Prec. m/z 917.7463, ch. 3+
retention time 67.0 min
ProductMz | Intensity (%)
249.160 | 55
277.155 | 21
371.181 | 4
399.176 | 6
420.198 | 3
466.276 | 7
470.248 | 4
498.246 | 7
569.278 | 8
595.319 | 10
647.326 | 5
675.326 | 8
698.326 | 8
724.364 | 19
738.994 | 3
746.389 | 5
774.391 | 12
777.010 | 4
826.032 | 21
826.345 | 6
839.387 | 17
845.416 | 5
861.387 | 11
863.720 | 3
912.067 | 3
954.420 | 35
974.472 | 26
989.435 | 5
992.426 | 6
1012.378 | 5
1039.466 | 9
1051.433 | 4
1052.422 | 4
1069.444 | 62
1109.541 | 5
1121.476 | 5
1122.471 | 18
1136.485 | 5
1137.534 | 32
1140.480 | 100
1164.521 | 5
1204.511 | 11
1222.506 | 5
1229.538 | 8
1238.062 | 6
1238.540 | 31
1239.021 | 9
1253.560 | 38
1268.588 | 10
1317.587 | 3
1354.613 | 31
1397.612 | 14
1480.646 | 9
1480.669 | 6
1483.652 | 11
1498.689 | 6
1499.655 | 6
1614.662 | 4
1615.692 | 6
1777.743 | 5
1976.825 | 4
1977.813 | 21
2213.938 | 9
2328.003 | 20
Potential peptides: {"YIFGGHVAEYMETLADDDEERYK": "99%"}
Mods: none; Formula: C122H175N29O42S; Calculated monoisotopic mass: 2750.2170 Da; Share of listed intensity explained: 78%; Cleavages seen: 18 of 22; Source protein: Large ribosomal subunit protein uL18 C-terminal eukaryotes domain-containing protein (SMACR_05557, A0A8S8ZYM3); Protein positions: 36-58; Species: Sordaria macrospora; Measured neutral mass: 2750.217 Da; Stretches of unproven order: Y1-I2, R21-K23
Identified fragments: 249.160 -> a2; 277.155 -> b2; 399.176 -> internal FGGH; 420.198 -> y6++; 466.276 -> y3; 569.278 -> b10++; 595.319 -> y4; 647.326 -> a6; 675.326 -> b6; 724.364 -> y5; 774.391 -> b7; 839.387 -> y6; 845.416 -> b8; 912.067 -> p-NH3+++; 954.420 -> y7; 974.472 -> b9; 989.435 -> y16++; 1051.433 -> y8-H2O; 1052.422 -> y8-NH3; 1069.444 -> y8; 1109.541 -> a10; 1122.471 -> y9-H2O; 1137.534 -> b10; 1140.480 -> y9; 1164.521 -> y20++; 1229.538 -> y21-NH3++; 1238.062 -> y21++; 1253.560 -> y10; 1268.588 -> b11; 1354.613 -> y11; 1397.612 -> b12; 1480.646 -> b13-H2O; 1483.652 -> y12; 1498.689 -> b13; 1777.743 -> y14; 1977.813 -> y16; 2213.938 -> y18; 2328.003 -> y20

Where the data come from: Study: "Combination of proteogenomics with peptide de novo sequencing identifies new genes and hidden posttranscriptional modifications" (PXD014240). Taxon: Sordaria macrospora. Proteogenomics study refining the genome annotation of the model fungus Sordaria macrospora by combining database searches, six-frame translation and de novo peptide sequencing. Wild-type mycelium was grown in different media (BMM, CM, SWG) and for different times (2 to 7 days) to cover developmental and physiological states, including detection of A-to-I RNA editing events. Sample details: strain: R19027 (wild type); genotype: wild type; genome: PRJNA391581; material: mycelium; time: 7 days; medium: BMM liquid medium; method: trypsin digestion, pH 8. The enzyme used for digestion was trypsin.